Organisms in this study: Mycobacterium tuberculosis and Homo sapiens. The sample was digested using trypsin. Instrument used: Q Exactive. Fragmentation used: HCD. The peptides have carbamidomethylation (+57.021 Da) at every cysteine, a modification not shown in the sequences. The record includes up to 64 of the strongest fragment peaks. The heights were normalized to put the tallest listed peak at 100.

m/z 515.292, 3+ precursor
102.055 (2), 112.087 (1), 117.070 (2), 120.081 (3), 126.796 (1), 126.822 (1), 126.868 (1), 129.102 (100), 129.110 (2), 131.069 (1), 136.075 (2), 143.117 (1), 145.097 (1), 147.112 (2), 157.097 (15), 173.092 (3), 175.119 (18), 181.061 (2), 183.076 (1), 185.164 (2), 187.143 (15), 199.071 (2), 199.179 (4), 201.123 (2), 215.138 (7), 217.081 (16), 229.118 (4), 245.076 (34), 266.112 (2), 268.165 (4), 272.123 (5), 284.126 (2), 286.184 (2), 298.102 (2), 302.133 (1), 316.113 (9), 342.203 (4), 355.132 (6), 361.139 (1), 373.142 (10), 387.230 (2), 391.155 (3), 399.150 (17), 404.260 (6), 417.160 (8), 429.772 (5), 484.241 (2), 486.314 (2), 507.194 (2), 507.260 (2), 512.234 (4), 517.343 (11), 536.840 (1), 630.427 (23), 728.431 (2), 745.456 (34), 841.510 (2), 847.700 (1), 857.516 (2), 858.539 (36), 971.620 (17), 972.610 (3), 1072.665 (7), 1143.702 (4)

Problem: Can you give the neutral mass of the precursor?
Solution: Using (m/z − 1.00728) × 3, the mass is 1542.854 Da.

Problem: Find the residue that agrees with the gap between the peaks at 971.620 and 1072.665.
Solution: With a residue mass of 101.048, threonine (T) matches the gap of 101.045.

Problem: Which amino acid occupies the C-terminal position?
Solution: Arginine (R)

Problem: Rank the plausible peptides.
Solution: GVDEATIIDILTKR
Assignment confidence: confident, 99%

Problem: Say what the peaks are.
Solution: {"129.102": "a2", "858.539": "y7", "245.076": "internal-DE", "745.456": "y6", "630.427": "y5", "175.119": "y1", "971.620": "y8", "217.081": "internal-DE-CO", "157.097": "b2", "187.143": "internal-TI-CO", "517.343": "y4", "316.113": "internal-DEA", "417.160": "internal-DEAT", "1072.665": "y9", "215.138": "internal-TI", "404.260": "y3", "272.123": "b3", "429.772": "y7(2+)", "229.118": "internal-ID", "1143.702": "y10", "342.203": "internal-IID", "173.092": "internal-AT", "102.055": "E immonium", "298.102": "internal-DEA-H2O", "286.184": "y2-NH3", "486.314": "y8(2+)", "284.126": "internal-EAT-H2O", "201.123": "internal-ID-CO", "387.230": "y3-NH3", "841.510": "y7-NH3", "728.431": "y6-NH3", "145.097": "internal-AT-CO", "302.133": "internal-EAT", "112.087": "R-NH3 immonium", "536.840": "y9(2+)"}

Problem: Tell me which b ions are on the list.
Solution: b2 and b3.

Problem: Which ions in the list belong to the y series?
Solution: y1, y3, y4, y5, y6, y7, y8, y9 and y10.

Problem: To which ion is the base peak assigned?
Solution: The peak at m/z 129.102 belongs to a2, i.e. the first 2 residues (GV), charge 1+, minus CO.

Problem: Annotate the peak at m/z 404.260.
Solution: The peak at m/z 404.260 is assigned to y3, which represents the last 3 residues (TKR), charge 1+.